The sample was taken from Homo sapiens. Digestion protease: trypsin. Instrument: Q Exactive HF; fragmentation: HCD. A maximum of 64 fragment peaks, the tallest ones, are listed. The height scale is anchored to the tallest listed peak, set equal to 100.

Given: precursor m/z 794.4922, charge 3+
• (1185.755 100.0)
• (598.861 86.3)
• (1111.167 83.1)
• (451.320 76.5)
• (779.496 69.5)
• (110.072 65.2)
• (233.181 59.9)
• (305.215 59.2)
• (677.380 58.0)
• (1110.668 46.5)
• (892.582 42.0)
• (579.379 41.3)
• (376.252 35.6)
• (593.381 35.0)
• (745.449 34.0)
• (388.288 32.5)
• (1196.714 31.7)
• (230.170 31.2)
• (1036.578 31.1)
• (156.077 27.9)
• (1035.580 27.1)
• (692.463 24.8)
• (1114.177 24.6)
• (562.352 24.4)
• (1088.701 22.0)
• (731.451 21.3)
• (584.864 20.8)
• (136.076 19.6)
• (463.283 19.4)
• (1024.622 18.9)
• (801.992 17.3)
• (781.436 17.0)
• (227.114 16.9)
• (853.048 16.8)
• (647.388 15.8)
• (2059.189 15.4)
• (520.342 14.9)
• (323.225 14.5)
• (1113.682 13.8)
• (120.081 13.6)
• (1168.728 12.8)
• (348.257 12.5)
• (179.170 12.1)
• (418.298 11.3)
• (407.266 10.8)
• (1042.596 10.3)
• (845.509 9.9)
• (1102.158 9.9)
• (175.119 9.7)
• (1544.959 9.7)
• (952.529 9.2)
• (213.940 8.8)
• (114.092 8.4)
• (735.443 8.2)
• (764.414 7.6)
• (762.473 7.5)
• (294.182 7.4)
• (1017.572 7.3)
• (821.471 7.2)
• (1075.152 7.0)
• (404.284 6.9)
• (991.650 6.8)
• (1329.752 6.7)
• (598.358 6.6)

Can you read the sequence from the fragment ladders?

Precursor m/z 794.4922 at 3+ works out to 2380.455 Da neutral mass.

Stepping through the y ions from the C-terminus, beginning from water plus a proton (19.018):
y1 451.320: +432.302 = K(+304.21)
y2 579.379: +128.059 = Q
y3 692.463: +113.084 = L/I
y4 779.496: +87.033 = S
y5 892.582: +113.086 = L/I
y6 991.650: +99.068 = V
y7 1088.701: +97.051 = P
y8 1185.755: +97.054 = P
MH+ exceeds the last y ion by 1195.71, corresponding to a gap of unknown composition

b ions: N-terminus first, starting mass one proton (1.007):
b1 376.252: +375.245 = A with the terminal +304.21
b2 463.283: +87.031 = S
b3 562.352: +99.069 = V
b4 677.380: +115.028 = D
b5 764.414: +87.034 = S
b6 1196.714: +432.300 = K(+304.21)

The peptide matched here is [TMTpro]-ASVDSK[TMTpro]PPVISLQK[TMTpro]; its mass is calculated as 2380.451 Da. The masses do not tell L from I, so that choice is not read from the ladders.

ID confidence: near certain
Annotation:
294.182	internal-PPV
305.215	tag ion
348.257	a1+
376.252	b1+
407.266	internal-PPVI
451.320	y1+
463.283	b2+
520.342	internal-SK[TMTpro]
562.352	b3+
579.379	y2+
584.864	y8-NH3++
593.381	y8++
598.861	b6++
647.388	b7++
677.380	b4+
692.463	y3+
745.449	b9++
762.473	y4-NH3+
764.414	b5+
779.496	y4+
801.992	b10++
845.509	b11++
853.048	y10++
892.582	y5+
991.650	y6+
1088.701	y7+
1168.728	y8-NH3+
1185.755	y8+
1196.714	b6+